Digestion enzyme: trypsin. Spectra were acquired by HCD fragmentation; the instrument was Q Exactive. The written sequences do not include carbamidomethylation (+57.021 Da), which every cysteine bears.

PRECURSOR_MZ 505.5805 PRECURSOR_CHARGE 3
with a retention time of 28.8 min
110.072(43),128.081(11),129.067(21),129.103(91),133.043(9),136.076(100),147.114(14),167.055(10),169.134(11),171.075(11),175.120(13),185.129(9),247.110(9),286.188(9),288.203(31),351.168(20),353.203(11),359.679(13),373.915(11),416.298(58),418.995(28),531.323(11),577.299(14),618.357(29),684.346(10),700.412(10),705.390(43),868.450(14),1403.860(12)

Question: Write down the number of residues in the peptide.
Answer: Number of residues: 13.

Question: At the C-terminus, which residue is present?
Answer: Residue: lysine (K).

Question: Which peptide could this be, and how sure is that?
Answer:
1) M(ox)DKAGQYSSDLRK (0.99)

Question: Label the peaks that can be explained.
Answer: 129.07 AG internal | 129.10 y1-H2O | 136.08 Y immonium | 147.11 y1 | 286.19 y2-NH3 | 353.20 y6(2+) | 416.30 y3 | 531.32 y4 | 618.36 y5 | 684.35 y12(2+) | 705.39 y6 | 868.45 y7

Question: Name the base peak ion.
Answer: At m/z 136.076: Y immonium, corresponding to the immonium ion of tyrosine.